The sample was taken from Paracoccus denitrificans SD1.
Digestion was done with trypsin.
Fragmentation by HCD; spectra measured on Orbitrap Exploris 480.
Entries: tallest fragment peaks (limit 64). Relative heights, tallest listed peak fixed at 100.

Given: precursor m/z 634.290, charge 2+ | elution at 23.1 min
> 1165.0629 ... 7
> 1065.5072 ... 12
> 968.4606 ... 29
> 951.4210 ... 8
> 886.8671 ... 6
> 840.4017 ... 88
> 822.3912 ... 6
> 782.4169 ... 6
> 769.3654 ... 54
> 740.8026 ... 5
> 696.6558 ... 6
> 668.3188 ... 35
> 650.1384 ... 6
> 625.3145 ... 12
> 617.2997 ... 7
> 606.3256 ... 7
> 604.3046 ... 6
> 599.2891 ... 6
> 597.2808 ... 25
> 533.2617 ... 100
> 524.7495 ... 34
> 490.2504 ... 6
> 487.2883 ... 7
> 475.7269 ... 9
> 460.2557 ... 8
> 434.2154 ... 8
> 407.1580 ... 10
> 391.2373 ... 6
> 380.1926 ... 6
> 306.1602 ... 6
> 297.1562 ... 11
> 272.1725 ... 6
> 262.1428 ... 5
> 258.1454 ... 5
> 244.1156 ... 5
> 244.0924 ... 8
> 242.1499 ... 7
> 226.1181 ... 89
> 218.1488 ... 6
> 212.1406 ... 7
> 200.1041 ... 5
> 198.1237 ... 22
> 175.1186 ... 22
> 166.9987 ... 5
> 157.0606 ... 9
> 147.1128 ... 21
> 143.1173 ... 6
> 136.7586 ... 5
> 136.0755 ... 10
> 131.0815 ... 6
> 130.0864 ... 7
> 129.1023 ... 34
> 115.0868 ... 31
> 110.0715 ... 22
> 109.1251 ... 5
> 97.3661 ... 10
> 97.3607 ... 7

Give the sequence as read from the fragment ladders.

Given a precursor m/z of 634.290 and a charge of 2+, the neutral mass equals 1266.565 Da.

y ladder from the C-terminus, baseline water + proton = 19.018:
y1 175.1186: +156.1008 = R
y2 306.1602: +131.0416 = M
y3 434.2154: +128.0552 = Q
y4 597.2808: +163.0654 = Y
y5 668.3188: +71.0380 = A
y6 769.3654: +101.0466 = T
y7 840.4017: +71.0363 = A
y8 968.4606: +128.0589 = Q
y9 1065.5072: +97.0466 = P
Difference between MH+ and the last y ion: 202.07 = a gap (could be A + M, or C + V, or D + S, in either order)

That gives [gap 202.07]PQATAYQMR; these steps do not settle the rest.

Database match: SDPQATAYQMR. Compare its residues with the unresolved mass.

- SD: calculated 202.059, observed 202.07
The peptide's calculated mass is 1266.566 Da.

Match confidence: 99%
Fragment annotation: 533.2617 y9 2+, 226.1181 internal-PQ, 840.4017 y7, 769.3654 y6, 668.3188 y5, 524.7495 y9-NH3 2+, 968.4606 y8, 597.2808 y4, 198.1237 internal-PQ-CO, 175.1186 y1, 1065.5072 y9, 297.1562 internal-PQA, 136.0755 immonium Y, 475.7269 y8-H2O 2+, 434.2154 y3, 822.3912 y7-H2O, 306.1602 y2, 200.1041 internal-QA